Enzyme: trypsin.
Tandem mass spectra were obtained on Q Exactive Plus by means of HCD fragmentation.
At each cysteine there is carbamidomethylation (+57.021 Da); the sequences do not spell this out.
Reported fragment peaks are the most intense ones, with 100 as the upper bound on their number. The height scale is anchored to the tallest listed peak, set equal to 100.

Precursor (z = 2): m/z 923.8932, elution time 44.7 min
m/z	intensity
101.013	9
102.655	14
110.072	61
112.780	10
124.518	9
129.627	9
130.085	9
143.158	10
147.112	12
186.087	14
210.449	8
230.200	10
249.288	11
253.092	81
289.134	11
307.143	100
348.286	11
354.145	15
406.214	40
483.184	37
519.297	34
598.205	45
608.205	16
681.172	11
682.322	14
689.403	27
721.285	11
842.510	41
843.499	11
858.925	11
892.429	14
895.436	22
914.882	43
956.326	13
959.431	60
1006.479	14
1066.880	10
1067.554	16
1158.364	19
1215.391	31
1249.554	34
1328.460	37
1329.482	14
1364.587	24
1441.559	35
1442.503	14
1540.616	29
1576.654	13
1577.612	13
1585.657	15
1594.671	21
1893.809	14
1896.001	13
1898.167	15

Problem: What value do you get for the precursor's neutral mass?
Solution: It comes to 1845.772 Da, via (m/z − 1.00728) × 2.

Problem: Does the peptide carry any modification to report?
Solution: Yes. Mods: deamidation on N5.

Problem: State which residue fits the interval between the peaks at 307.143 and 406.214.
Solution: A residue mass of 99.068, that of valine (V), matches the observed gap of 99.071.

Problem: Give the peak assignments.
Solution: 110.072 Imm-H; 130.085 y(1)-NH3; 147.112 y(1); 253.092 b(2); 307.143 y(2); 354.145 b(3); 406.214 y(3); 483.184 b(4); 519.297 y(4); 598.205 b(5); 608.205 b(12)^2; 689.403 y(6); 721.285 b(14)^2; 914.882 precursor-H2O^2; 956.326 b(9); 1006.479 y(9); 1158.364 b(11); 1215.391 b(12); 1249.554 y(12); 1364.587 y(13); 1441.559 b(14); 1540.616 b(15); 1576.654 y(15)-H2O; 1594.671 y(15)

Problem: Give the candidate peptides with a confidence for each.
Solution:
1) HDTEN[Deamidated]GADDSDGILVCK, probability 99%

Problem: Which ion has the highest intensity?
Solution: The peak at m/z 307.143 comes from y(2), that is, the last 2 residues (CK), charge 1+.

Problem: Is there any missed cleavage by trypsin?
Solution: No site was missed.

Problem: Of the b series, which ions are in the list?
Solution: b2, b3, b4, b5, b9, b11, b12, b14 and b15.

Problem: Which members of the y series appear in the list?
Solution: y1, y2, y3, y4, y6, y9, y12, y13 and y15.